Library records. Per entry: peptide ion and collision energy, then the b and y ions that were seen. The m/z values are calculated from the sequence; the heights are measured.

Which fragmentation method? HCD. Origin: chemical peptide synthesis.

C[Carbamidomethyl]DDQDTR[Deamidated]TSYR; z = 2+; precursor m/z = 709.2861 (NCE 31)
[175.119] 20.0 [y1],
[276.065] 69.0 [b2],
[338.182] 12.0 [y2],
[391.092] 71.0 [b3],
[425.214] 84.0 [y3],
[519.150] 17.0 [b4],
[526.262] 100.0 [y4],
[683.347] 16.0 [y5],
[784.395] 65.0 [y6],
[899.422] 45.0 [y7],
[1142.507] 14.0 [y9]

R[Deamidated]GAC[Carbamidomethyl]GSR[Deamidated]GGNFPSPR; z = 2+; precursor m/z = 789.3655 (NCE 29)
[175.119] 3.0 [y1],
[215.114] 4.0 [b2],
[272.172] 21.0 [y2],
[286.151] 17.0 [b3],
[359.204] 10.0 [y3],
[446.182] 4.0 [b4],
[456.257] 77.0 [y4],
[590.235] 2.0 [b6],
[603.325] 24.0 [y5],
[646.794] 14.0 [y12 2+],
[682.312] 6.0 [y13 2+],
[702.310] 4.0 [b14 2+],
[710.823] 6.0 [y14 2+],
[717.368] 7.0 [y6],
[774.389] 18.0 [y7],
[831.411] 100.0 [y8],
[988.496] 18.0 [y9],
[1075.528] 13.0 [y10],
[1122.474] 1.0 [b11],
[1132.549] 31.0 [y11],
[1292.580] 10.0 [y12],
[1363.617] 3.0 [y13],
[1403.612] 1.0 [b14],
[1420.639] 5.0 [y14]

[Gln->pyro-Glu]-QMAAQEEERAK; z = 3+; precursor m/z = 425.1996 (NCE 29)
[147.113] 7.0 [y1],
[218.150] 4.0 [y2],
[243.080] 19.0 [b2],
[252.150] 3.0 [y4 2+],
[314.117] 28.0 [b3],
[316.672] 4.0 [y5 2+],
[374.251] 10.0 [y3],
[381.193] 14.0 [y6 2+],
[385.154] 4.0 [b4],
[445.222] 43.0 [y7 2+],
[480.741] 92.0 [y8 2+],
[503.294] 20.0 [y4],
[516.259] 100.0 [y9 2+],
[581.780] 3.0 [y10 2+],
[632.336] 35.0 [y5],
[761.379] 64.0 [y6],
[889.437] 13.0 [y7],
[960.474] 2.0 [y8]

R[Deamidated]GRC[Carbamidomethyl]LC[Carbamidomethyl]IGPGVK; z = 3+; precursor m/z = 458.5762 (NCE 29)
[147.113] 9.0 [y1],
[200.631] 6.0 [y4 2+],
[229.142] 7.0 [y5 2+],
[246.181] 5.0 [y2],
[285.684] 3.0 [y6 2+],
[303.203] 6.0 [y3],
[322.668] 28.0 [b5 2+],
[365.699] 4.0 [y7 2+],
[400.255] 33.0 [y4],
[402.684] 3.0 [b6 2+],
[422.241] 3.0 [y8 2+],
[457.277] 100.0 [y5],
[531.246] 2.0 [b4],
[570.361] 64.0 [y6],
[580.307] 3.0 [y10 2+],
[608.818] 23.0 [y11 2+],
[644.330] 6.0 [b5],
[730.392] 27.0 [y7],
[804.360] 5.0 [b6]